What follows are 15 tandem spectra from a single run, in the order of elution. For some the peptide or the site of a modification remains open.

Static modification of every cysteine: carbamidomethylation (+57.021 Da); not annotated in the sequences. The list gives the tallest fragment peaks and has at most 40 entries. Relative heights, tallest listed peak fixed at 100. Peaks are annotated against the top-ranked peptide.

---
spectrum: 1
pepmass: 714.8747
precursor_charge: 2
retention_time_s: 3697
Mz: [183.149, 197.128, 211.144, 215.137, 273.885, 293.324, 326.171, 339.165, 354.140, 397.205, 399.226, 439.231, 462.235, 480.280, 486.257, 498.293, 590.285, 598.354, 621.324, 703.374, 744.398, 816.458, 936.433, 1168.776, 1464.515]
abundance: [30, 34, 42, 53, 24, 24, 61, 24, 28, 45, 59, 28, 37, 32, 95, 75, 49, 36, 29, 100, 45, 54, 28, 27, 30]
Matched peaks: y4 = 462.235 | y5 +Q = 590.285 | y6 +L = 703.374 | y7 +I = 816.458 | a2 = 215.137
Assignment: EIQQNILQNNSK
Reliability: 90%
Precursor error: -1.4 ppm; Bond coverage: 4 of 11; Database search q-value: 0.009; Protein: Flagellar protein FlaG (aq_2000, O67804)

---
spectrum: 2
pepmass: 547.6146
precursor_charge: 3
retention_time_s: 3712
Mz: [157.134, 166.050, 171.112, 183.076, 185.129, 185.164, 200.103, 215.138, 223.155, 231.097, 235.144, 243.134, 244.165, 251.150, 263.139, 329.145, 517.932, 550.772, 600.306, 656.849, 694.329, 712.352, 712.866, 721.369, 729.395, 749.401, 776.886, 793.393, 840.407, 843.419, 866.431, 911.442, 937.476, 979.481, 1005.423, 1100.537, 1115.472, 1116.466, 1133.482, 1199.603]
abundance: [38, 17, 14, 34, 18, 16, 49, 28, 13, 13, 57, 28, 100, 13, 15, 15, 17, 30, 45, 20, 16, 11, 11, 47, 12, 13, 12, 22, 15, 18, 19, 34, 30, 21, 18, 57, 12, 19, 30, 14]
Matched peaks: y7 = 866.431 | y8 +A = 937.476 | y9 +Y = 1100.537 | y9^2 = 550.772 | y10 +V = 1199.603 | y10^2 = 600.306 | y11^2 +L = 656.849 | y12^2 +E = 721.369 | b2 +AQ = 200.103 | b3 +E = 329.145 | y13-NH3^2 = 776.886 | b2-NH3 = 183.076
Assignment: AQELVYASRPYSEK
Reliability: 90%
Precursor error: +0.8 ppm; Bond coverage: 6 of 13; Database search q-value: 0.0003; Protein: ATP synthase gamma chain (atpG, O67829)

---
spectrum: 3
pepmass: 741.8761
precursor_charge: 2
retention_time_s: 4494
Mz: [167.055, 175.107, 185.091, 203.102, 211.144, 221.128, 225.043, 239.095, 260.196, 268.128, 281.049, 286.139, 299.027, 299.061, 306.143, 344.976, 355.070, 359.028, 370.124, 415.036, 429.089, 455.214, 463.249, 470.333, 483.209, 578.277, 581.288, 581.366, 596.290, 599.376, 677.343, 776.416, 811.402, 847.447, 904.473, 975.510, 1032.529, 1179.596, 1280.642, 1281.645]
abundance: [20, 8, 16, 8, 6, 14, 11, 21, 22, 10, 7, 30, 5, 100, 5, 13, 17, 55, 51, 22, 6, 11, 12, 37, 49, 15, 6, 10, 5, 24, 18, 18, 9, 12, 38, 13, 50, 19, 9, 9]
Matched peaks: y4 = 463.249 | y5 +D = 578.277 | y6 +V = 677.343 | y7 +V = 776.416 | y8 +A = 847.447 | y9 +G = 904.473 | y10 +A = 975.510 | y11 +G = 1032.529 | y12 +F = 1179.596 | y13 +T = 1280.642 | b2 +TT = 203.102 | b2-H2O = 185.091 | b3-H2O = 286.139 | a2 = 175.107 | internal TFG = 306.143 | y13 13C = 1281.645
Assignment: TTTFGAGAVVDSTQK
Reliability: 99%
Precursor error: +1.0 ppm; Bond coverage: 10 of 14; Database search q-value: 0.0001; Protein: Flagellar hook protein FlgE (flgE, O67711)

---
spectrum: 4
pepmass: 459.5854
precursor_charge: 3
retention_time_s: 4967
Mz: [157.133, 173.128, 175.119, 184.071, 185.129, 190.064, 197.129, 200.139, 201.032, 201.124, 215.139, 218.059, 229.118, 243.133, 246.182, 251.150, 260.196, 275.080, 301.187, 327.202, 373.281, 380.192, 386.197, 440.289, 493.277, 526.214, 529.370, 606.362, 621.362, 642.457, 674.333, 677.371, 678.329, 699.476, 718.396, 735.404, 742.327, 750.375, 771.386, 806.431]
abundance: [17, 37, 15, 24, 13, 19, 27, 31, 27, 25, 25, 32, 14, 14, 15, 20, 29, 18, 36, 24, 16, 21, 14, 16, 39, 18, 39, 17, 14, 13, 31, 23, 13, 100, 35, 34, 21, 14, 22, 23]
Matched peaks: y2 +VK = 246.182 | y6 = 674.333 | y7 +P = 771.386 | y7^2 = 386.197 | b2 +HL = 251.150 | b3 +E = 380.192 | b4 +I = 493.277 | b5 +L = 606.362
Assignment: HLEILPPSEDVK
Reliability: 99%
Precursor error: -0.3 ppm; Bond coverage: 6 of 11; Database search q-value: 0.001; Protein: Biotin carboxyl carrier protein of acetyl-CoA carboxylase (accB, O67375)

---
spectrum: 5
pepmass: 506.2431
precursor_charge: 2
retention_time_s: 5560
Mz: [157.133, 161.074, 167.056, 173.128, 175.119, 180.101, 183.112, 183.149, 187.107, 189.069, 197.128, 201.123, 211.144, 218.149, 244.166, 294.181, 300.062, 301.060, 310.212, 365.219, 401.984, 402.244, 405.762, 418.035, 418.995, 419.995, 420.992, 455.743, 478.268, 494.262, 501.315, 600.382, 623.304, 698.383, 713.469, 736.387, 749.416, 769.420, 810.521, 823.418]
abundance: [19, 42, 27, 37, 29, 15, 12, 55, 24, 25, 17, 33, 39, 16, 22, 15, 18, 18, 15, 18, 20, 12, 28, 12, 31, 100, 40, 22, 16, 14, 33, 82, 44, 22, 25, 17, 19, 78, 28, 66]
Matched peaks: a2 = 187.107
Assignment: DVIEM[Oxidation]FNK
Reliability: 60%

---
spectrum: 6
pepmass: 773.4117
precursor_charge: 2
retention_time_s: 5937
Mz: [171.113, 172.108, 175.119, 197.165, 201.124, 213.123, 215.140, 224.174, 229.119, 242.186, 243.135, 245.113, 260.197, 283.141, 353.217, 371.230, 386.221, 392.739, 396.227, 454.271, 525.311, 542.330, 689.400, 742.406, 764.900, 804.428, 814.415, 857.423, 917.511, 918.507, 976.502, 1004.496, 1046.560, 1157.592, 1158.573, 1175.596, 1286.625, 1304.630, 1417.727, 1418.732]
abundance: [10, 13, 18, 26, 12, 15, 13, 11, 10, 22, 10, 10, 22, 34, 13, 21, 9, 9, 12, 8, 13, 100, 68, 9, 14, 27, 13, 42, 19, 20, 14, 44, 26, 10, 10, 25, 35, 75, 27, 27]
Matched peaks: y2 +IK = 260.197 | y5 +PGQ = 542.330 | y6 +F = 689.400 | y7 +D = 804.428 | y8 +L = 917.511 | y9 +E = 1046.560 | y10 +E = 1175.596 | y11 +E = 1304.630 | y12 +I = 1417.727 | b2 +KI = 242.186 | b3 +E = 371.230 | b6 +EEL = 742.406 | b7 +D = 857.423 | b8 +F = 1004.496 | b10 +PG = 1158.573 | b11 +Q = 1286.625 | y5-NH3 = 525.311 | y10-H2O = 1157.592 | b2-H2O = 224.174 | b3-H2O = 353.217 | a8 = 976.502 | precursor-NH3^2 = 764.900 | internal LD-CO = 201.124 | internal IE-CO = 215.140 | internal LD = 229.119 | internal IE = 243.135 | internal PGQ = 283.141 | internal PGQI = 396.227 | y8 13C = 918.507 | y12 13C = 1418.732
Assignment: KIEEELDFPGQIK
Reliability: 99%
Precursor error: +0.1 ppm; Bond coverage: 10 of 12; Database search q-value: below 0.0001; Protein: Ribonuclease Y (rny, O67622)

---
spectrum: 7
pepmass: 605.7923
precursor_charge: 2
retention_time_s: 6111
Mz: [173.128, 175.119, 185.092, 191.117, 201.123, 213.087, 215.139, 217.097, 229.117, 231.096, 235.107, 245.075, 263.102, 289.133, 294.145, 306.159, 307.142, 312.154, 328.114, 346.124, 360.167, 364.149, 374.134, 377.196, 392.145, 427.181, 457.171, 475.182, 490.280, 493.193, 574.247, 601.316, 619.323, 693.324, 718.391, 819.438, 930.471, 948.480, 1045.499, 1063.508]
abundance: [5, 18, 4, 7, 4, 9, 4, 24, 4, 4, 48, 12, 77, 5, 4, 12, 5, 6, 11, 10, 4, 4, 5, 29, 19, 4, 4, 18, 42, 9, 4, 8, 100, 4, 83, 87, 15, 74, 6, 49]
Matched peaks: y1 +R = 175.119 | y2 +M = 306.159 | y3 +A = 377.196 | y4 +L = 490.280 | y5 +E = 619.323 | y6 +V = 718.391 | y7 +T = 819.438 | y8 +E = 948.480 | y9 +D = 1063.508 | b2 +FD = 263.102 | b3 +E = 392.145 | b4 +T = 493.193 | y2-NH3 = 289.133 | y3-NH3 = 360.167 | y5-H2O = 601.316 | y8-H2O = 930.471 | y9-H2O = 1045.499 | b3-H2O = 374.134 | b4-H2O = 475.182 | b5-H2O = 574.247 | a2 = 235.107 | a3 = 364.149 | internal TV-CO = 173.128 | internal TV = 201.123 | internal ET-H2O = 213.087 | internal VE = 229.117 | internal ET = 231.096 | internal DE = 245.075 | internal DET-H2O = 328.114 | internal DET = 346.124
Assignment: FDETVELAMR
Reliability: 99%
Precursor error: +0.1 ppm; Bond coverage: 9 of 9; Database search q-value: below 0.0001; Protein: Large ribosomal subunit protein uL1 (rplA, O67759)

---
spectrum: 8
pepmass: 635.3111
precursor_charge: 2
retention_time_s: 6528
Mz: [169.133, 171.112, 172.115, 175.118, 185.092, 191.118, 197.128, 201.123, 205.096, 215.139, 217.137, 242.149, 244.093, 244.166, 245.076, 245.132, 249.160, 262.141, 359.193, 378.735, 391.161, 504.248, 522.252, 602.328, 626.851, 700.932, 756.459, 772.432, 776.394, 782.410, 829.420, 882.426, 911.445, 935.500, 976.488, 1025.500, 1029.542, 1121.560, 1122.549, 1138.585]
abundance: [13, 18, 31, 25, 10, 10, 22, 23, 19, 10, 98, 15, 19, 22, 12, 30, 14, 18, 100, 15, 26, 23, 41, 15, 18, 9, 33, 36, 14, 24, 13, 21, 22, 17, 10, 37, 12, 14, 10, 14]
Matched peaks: y2 +DK = 262.141 | y3 +P = 359.193 | y4 +Y = 522.252 | y6 +FI = 782.410 | y8 +NE = 1025.500 | y9 +L = 1138.585 | b2 +ML = 245.132 | b7 = 911.445 | y4-H2O = 504.248 | y9-NH3 = 1121.560 | a2 = 217.137 | internal NE = 244.093 | internal NEF = 391.161
Assignment: MLNEFIYPDK
Reliability: 99%
Precursor error: -2.7 ppm; Bond coverage: 6 of 9; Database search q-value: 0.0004; Protein: DNA-directed RNA polymerase subunit alpha (rpoA, O66483)

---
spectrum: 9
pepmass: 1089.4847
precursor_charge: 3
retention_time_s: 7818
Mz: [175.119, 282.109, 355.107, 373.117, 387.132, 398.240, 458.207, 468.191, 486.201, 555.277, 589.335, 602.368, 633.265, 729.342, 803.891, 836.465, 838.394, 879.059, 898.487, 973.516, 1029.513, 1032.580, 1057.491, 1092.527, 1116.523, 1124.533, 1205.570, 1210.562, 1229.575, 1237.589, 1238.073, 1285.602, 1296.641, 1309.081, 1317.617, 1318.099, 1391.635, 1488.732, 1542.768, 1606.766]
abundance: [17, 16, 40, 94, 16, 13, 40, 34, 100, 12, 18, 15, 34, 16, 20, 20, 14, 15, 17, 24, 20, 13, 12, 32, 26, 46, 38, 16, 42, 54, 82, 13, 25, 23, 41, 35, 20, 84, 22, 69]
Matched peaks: y1 +R = 175.119 | y5 = 602.368 | y7 +AY = 836.465 | y8 +H = 973.516 | y11 +EGH = 1296.641 | y14^2 +YTD = 838.394 | y19^2 = 1124.533 | y21^2 +PE = 1237.589 | b3 +[Gln->pyro-Glu]-QCT = 373.117 | b4 +L = 486.201 | b5 +F = 633.265 | y19-CH4SO^2 = 1092.527 | y21-CH4SO^2 = 1205.570 | y22-NH3^2 = 1309.081 | b3-H2O = 355.107 | b4-H2O = 468.191 | a4 = 458.207 | internal CPE = 387.132
Assignment: [Gln->pyro-Glu]-QCTLFCPEPNTLM[Oxidation]YTDEGHHAYVNTLR
Reliability: 90%
Precursor error: +1.7 ppm; Bond coverage: 11 of 26; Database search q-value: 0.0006; Protein: Ferredoxin oxidoreductase 1 subunit ForD (forD1, O67251)

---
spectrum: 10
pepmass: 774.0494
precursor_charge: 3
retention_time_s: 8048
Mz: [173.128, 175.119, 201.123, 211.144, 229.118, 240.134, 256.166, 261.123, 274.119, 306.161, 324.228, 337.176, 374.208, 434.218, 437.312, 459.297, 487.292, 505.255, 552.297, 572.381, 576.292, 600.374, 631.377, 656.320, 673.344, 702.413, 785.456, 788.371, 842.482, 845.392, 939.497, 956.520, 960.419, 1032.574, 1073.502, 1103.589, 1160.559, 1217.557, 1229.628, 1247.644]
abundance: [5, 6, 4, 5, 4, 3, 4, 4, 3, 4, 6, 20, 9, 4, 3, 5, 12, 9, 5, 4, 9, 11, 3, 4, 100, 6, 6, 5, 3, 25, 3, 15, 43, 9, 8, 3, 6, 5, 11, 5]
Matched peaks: y1 +R = 175.119 | y2 +M = 306.161 | y3 +Q = 434.218 | y4 +A = 505.255 | y5 +A = 576.292 | y6 +P = 673.344 | y6^2 = 337.176 | y7 +D = 788.371 | y8 +G = 845.392 | y9 +D = 960.419 | y10 +I = 1073.502 | y12 +GS = 1217.557 | b2 +YP = 261.123 | b3 +L = 374.208 | b4 +I = 487.292 | b5 +I = 600.374 | b7 +GQ = 785.456 | b8 +G = 842.482 | b9 +N = 956.520 | b10 +F = 1103.589 | b12 +GS = 1247.644 | y6-NH3 = 656.320 | b9-NH3 = 939.497 | b12-H2O = 1229.628 | a4 = 459.297 | a5 = 572.381 | internal SI-CO = 173.128 | internal SI = 201.123 | internal PL = 211.144 | internal ID = 229.118 | internal PAA = 240.134 | internal PLI = 324.228 | internal PLII = 437.312
Assignment: YPLIIGQGNFGSIDGDPAAQMR
Reliability: 99%
Precursor error: -2.3 ppm; Bond coverage: 18 of 21; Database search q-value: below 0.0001; Protein: Type 2 topoisomerase subunit A (gyrA, O67108)

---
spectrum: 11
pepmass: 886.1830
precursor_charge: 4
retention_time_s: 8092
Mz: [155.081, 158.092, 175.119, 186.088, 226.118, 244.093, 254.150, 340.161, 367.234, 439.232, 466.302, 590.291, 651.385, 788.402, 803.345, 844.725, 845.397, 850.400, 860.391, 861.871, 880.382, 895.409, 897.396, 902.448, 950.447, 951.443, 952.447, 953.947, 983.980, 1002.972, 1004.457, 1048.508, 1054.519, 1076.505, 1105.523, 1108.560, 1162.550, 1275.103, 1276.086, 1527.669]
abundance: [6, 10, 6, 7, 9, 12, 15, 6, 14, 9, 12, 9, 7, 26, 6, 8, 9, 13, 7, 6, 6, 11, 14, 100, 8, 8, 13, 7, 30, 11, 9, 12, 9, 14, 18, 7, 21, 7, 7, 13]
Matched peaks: y1 +R = 175.119 | y14^2 = 788.402 | y16^2 +PM = 902.448 | y17^2 +Y = 983.980 | y18^2 +E = 1048.508 | y19^2 +N = 1105.523 | y20^2 +N = 1162.550 | y22^2 +PQ = 1275.103 | y22^3 = 850.400 | b2 +NA = 186.088 | b4 +PG = 340.161 | b5 +V = 439.232 | b7 +IV = 651.385 | a2 = 158.092 | internal PG = 155.081 | internal PQ = 226.118 | internal NE = 244.093 | internal PGV = 254.150 | internal PGVI = 367.234 | internal PGVIV = 466.302
Assignment: NAPGVIVIDNPQNNEYPMPIMAEGRDEVFVGR
Reliability: 90%
Precursor error: -2.8 ppm; Bond coverage: 12 of 31; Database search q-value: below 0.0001; Protein: Aspartate-semialdehyde dehydrogenase (asd, O67716)

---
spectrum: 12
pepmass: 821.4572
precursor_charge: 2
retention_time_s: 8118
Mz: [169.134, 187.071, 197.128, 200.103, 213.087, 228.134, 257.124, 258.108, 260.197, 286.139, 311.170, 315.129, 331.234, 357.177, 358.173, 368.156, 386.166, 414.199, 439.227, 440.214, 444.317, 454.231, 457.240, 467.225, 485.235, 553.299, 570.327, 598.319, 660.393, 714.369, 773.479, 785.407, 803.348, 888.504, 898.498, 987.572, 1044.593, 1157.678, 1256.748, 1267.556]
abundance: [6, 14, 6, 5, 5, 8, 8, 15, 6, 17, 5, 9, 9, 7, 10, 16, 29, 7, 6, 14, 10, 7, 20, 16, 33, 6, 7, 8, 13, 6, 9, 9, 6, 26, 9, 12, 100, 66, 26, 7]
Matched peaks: y2 +LK = 260.197 | y3 +A = 331.234 | y4 +L = 444.317 | y6 +SE = 660.393 | y7 +I = 773.479 | y8 +D = 888.504 | y9 +V = 987.572 | y10 +G = 1044.593 | y11 +I = 1157.678 | y12 +V = 1256.748 | b3 +AGA = 200.103 | b4 +G = 257.124 | b5 +E = 386.166 | b6 +V = 485.235 | b7 +I = 598.319 | b5-H2O = 368.156 | b6-H2O = 467.225 | a5 = 358.173 | a6 = 457.240 | a7 = 570.327 | internal GE = 187.071 | internal AGE = 258.108 | internal GEV = 286.139 | internal GAGE = 315.129 | internal AGEV = 357.177
Assignment: AGAGEVIGVDISELALK
Reliability: 99%
Precursor error: +0.8 ppm; Bond coverage: 12 of 16; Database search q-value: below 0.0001; Protein: PUA domain-containing protein (aq_2071, O67850)

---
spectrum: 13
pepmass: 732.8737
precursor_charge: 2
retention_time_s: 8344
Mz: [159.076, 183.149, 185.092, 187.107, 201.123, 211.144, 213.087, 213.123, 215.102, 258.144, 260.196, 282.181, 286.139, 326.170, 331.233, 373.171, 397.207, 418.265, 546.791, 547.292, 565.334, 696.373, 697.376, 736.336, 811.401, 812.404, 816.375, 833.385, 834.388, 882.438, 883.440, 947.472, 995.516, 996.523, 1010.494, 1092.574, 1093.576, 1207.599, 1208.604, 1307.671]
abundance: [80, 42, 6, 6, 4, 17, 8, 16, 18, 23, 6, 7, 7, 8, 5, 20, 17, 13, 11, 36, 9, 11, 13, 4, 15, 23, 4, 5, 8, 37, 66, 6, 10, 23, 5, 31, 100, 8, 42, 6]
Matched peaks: y2 +IK = 260.196 | y3 +A = 331.233 | y4 +S = 418.265 | y5 +F = 565.334 | y6 +M = 696.373 | y7 +D = 811.401 | y8 +A = 882.438 | y9 +I = 995.516 | y10 +P = 1092.574 | y10^2 = 546.791 | y11 +D = 1207.599 | b2 +SA = 159.076 | b3 +V = 258.144 | b4 +D = 373.171 | internal PIA = 282.181 | internal AVD = 286.139 | internal DPI = 326.170 | internal DPIA = 397.207
Assignment: SAVDPIADMFSAIK
Reliability: 99%
Precursor error: -0.1 ppm; Bond coverage: 11 of 13; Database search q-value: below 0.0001; Protein: Small ribosomal subunit protein uS8 (rpsH, O67566)

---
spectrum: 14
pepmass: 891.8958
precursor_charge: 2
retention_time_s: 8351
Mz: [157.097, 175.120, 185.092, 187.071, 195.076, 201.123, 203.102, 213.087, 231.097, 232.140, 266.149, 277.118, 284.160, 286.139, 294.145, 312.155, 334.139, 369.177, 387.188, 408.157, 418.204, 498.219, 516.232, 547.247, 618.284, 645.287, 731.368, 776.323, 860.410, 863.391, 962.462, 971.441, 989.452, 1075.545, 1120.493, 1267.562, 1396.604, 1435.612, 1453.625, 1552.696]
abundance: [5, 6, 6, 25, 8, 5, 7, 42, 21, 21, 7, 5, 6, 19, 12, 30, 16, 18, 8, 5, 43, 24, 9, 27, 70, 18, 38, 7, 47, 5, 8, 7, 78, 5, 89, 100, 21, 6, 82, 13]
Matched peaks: y1 +R = 175.120 | y2 +G = 232.140 | y4 +GE = 418.204 | y5 +E = 547.247 | y6 +A = 618.284 | y7 +I = 731.368 | y8 +E = 860.410 | y9 +E = 989.452 | y10 +M = 1120.493 | y11 +F = 1267.562 | y12 +E = 1396.604 | y13 +G = 1453.625 | y14 +V = 1552.696 | b2 +ET = 231.097 | b4 +VG = 387.188 | b5 +E = 516.232 | y9-H2O = 971.441 | y13-H2O = 1435.612 | b2-H2O = 213.087 | b3-H2O = 312.155 | b4-H2O = 369.177 | b5-H2O = 498.219 | b6-H2O = 645.287 | b7-H2O = 776.323 | a2 = 203.102 | internal VG = 157.097 | internal GE = 187.071 | internal TV = 201.123 | internal EF = 277.118 | internal VGE = 286.139 | internal GEF = 334.139 | internal EFM = 408.157
Assignment: ETVGEFMEEIAEGEGR
Reliability: 99%
Precursor error: -0.4 ppm; Bond coverage: 13 of 15; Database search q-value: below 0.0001; Protein: Uncharacterized protein aq_142 (aq_142, O66537)

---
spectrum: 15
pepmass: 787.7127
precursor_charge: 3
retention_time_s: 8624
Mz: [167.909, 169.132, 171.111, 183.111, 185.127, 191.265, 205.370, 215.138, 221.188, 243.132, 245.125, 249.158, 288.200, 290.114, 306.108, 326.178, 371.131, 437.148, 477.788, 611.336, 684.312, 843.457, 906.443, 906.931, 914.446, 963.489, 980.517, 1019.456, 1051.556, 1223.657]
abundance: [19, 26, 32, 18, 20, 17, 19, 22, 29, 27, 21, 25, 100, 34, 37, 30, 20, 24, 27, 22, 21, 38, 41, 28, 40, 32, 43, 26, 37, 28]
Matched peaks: y2 +IR = 288.200 | y7 = 843.457 | y8 +H = 980.517 | y9 +A = 1051.556 | y11^2 +AV = 611.336 | y16^2 = 906.443 | b3 +TGM[Oxidation] = 306.108 | b4 +M = 437.148 | y8-NH3 = 963.489 | internal AV = 171.111 | internal IE-CO = 215.138 | internal IE = 243.132
Assignment: TGM[Oxidation]MIEQMAMAVAHNIVNDIR
Reliability: 50%
Alternative assignments: TGMM[Oxidation]IEQMAMAVAHNIVNDIR (confidence 30%)
Same sequence; the site is what is uncertain.
Protein: Sulfide-quinone reductase (sqr, O67931)

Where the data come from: Organism: Aquifex aeolicus. Experimental condition: strain: VF5; material: cells; medium: SME mineral medium with thiosulfate under H2/CO2; time: late exponential phase; extract: total protein extract (5% SDS), S-Trap digestion. The proteins were cleaved with trypsin. How were the spectra acquired? On Q Exactive, using HCD.